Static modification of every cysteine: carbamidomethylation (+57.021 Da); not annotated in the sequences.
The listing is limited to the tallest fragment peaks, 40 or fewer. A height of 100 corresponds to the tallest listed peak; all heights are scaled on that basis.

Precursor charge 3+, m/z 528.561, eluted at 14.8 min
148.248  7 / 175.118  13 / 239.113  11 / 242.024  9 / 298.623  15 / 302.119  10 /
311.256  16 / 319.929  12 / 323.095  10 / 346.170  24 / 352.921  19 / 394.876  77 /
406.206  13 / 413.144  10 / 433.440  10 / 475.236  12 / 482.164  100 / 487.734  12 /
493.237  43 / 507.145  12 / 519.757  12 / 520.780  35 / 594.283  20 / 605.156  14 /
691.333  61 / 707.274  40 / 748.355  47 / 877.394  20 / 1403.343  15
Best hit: DHNN[Deamidated]PQEGPTSSSGR, probability 60%; or DHN[Deamidated]NPQEGPTSSSGR, probability 40%
Same sequence; the site is what is uncertain.
Protein: 2-5A-dependent ribonuclease (RNASEL, Q05823) | Position in protein: 5-19 | Precursor neutral mass: 1582.661 Da
Peak assignments for the leading candidate: 175.12 [y1+], 406.21 [y4+], 493.24 [y5+], 594.28 [y6+], 691.33 [y7+], 346.17 [y7++], 748.36 [y8+], 877.39 [y9+], 482.16 [b4+], 707.27 [b6+]

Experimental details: Material from Homo sapiens was analysed. Sample details: run type: fraction series; strain: Jurkat; material: cell lysate; extract: ubiquitinated peptides (COFRADIC enrichment); method: Q Exactive. Digestion enzyme: trypsin. Fragmented using HCD.